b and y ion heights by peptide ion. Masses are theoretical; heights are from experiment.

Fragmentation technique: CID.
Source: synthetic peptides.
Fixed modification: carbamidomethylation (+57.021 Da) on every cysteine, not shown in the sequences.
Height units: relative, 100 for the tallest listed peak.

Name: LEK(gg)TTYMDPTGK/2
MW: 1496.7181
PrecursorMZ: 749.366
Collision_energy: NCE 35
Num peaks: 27
243.13 4 b2
305.18 4 y3
402.23 80 y4
406.19 5 y7^2+
456.71 1 y8^2+
485.27 51 b3
507.23 1 y9^2+
517.26 26 y5
548.75 14 b8^2+
586.32 17 b4
597.28 1 b9^2+
628.30 100 y10^2+
647.80 2 b10^2+
648.30 28 y6
676.31 5 b11^2+
687.37 16 b5
692.82 30 y11^2+
811.37 35 y7
850.43 17 b6
912.41 50 y8
981.47 19 b7
1013.46 72 y9
1096.50 63 b8
1193.55 1 b9
1255.60 13 y10
1294.60 6 b10
1351.62 4 b11

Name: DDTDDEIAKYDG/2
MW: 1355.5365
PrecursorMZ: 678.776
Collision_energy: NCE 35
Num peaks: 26
231.06 2 b2
332.11 3 b3
333.68 13 y6^2+
354.13 14 y3
398.20 2 y7^2+
447.14 6 b4
455.71 4 y8^2+
482.22 32 y4
502.21 7 b9^2+
513.22 3 y9^2+
553.26 37 y5
562.16 10 b5
563.75 5 y10^2+
583.75 10 b10^2+
621.26 41 y11^2+
641.26 100 b11^2+
666.35 12 y6
691.21 7 b6
795.39 6 y7
804.29 29 b7
875.33 44 b8
910.42 6 y8
1003.42 36 b9
1025.44 7 y9
1126.49 4 y10
1166.48 22 b10

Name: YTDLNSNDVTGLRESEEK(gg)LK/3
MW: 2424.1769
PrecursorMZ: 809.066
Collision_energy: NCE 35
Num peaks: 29
265.12 4 b2
380.15 11 b3
380.71 2 y5^2+
493.23 4 b4
502.33 2 y3
566.80 7 y8^2+
607.27 4 b5
623.34 3 y9^2+
631.38 3 y4
651.85 6 y10^2+
694.30 3 b6
702.38 16 y11^2+
725.35 1 b13^2+
751.91 13 y12^2+
760.42 3 y5
789.87 4 b14^2+
847.45 1 y6
866.45 21 y14^2+
909.96 58 y15^2+
923.37 1 b8
962.43 1 b17^2+
966.98 100 y16^2+
1022.44 1 b9
1023.53 34 y17^2+
1081.04 43 y18^2+
1123.49 2 b10
1131.56 7 y19^2+
1132.60 7 y8
1140.04 2 b19^2+

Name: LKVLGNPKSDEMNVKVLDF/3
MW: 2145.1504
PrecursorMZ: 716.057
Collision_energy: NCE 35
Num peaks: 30
242.19 5 b2
281.11 3 y2
341.25 7 b3
361.73 6 b7^2+
454.34 5 b4
511.36 1 b5
526.81 5 b10^2+
591.33 4 b11^2+
605.29 1 y10^2+
621.36 8 y5
625.40 5 b6
648.81 2 y11^2+
656.85 4 b12^2+
761.38 7 y13^2+
763.41 13 b14^2+
818.41 4 y14^2+
827.45 6 b15^2+
834.47 5 y7
846.92 28 y15^2+
850.55 2 b8
876.99 11 b16^2+
903.46 38 y16^2+
933.53 16 b17^2+
952.99 100 y17^2+
965.51 3 y8
991.04 17 b18^2+
1017.04 1 y18^2+
1052.61 1 b10
1094.56 2 y9
1296.61 2 y11

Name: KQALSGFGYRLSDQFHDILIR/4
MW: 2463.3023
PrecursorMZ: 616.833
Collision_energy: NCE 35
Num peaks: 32
383.73 39 y6^2+
401.29 9 y3
457.27 9 y7^2+
514.37 39 y4
521.30 39 y8^2+
554.80 4 b10^2+
559.30 4 y13^3+
578.81 9 y9^2+
585.34 4 b6
627.33 9 y15^3+
629.40 57 y5
646.34 30 y16^3+
650.99 48 b17^3+
675.35 22 y17^3+
688.68 13 b18^3+
712.37 100 b13^2+
726.38 17 b19^3+
732.40 4 b7
756.92 4 y12^2+
764.07 9 b20^3+
766.46 30 y6
776.40 35 b14^2+
838.45 9 y13^2+
849.93 43 b15^2+
866.96 22 y14^2+
913.53 4 y7
940.49 9 y15^2+
969.01 30 y16^2+
1012.52 70 y17^2+
1041.58 4 y8
1069.06 30 y18^2+
1104.58 4 y19^2+

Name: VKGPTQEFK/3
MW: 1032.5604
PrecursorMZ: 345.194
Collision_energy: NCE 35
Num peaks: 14
147.11 10 y1
228.17 27 b2
242.15 15 b5^2+
276.14 73 y4^2+
294.18 27 y2
306.18 15 b6^2+
326.67 5 y5^2+
370.70 15 b7^2+
403.71 49 y7^2+
423.22 34 y3
444.23 7 b8^2+
467.75 100 y8^2+
483.29 66 b5
551.28 93 y4

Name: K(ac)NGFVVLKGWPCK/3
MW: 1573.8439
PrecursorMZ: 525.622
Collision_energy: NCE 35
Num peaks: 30
245.13 3 b4^2+
285.16 13 b2
294.66 1 b5^2+
295.64 2 y4^2+
307.14 2 y2
324.15 2 y5^2+
342.18 9 b3
388.20 11 y6^2+
400.74 5 b7^2+
404.20 23 y3
444.74 10 y7^2+
489.25 15 b4
493.30 13 b9^2+
494.28 17 y8^2+
543.81 9 y9^2+
586.33 6 b10^2+
588.31 6 b5
590.28 5 y4
617.34 18 y10^2+
634.86 3 b11^2+
645.85 100 y11^2+
647.30 41 y5
687.38 7 b6
702.88 41 y12^2+
714.88 15 b12^2+
775.39 10 y6
800.47 9 b7
888.48 3 y7
985.58 2 b9
987.54 1 y8

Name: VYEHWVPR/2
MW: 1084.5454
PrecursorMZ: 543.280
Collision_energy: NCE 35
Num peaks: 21
175.12 20 y1
263.14 11 b2
265.12 1 b4^2+
272.17 45 y2
279.16 8 y4^2+
347.69 56 y5^2+
358.16 4 b5^2+
371.24 47 y3
392.18 4 b3
407.70 3 b6^2+
412.21 29 y6^2+
456.22 4 b7^2+
493.75 52 y7^2+
529.24 31 b4
557.32 100 y4
694.38 51 y5
715.32 24 b5
814.39 25 b6
823.42 42 y6
911.44 6 b7
986.48 3 y7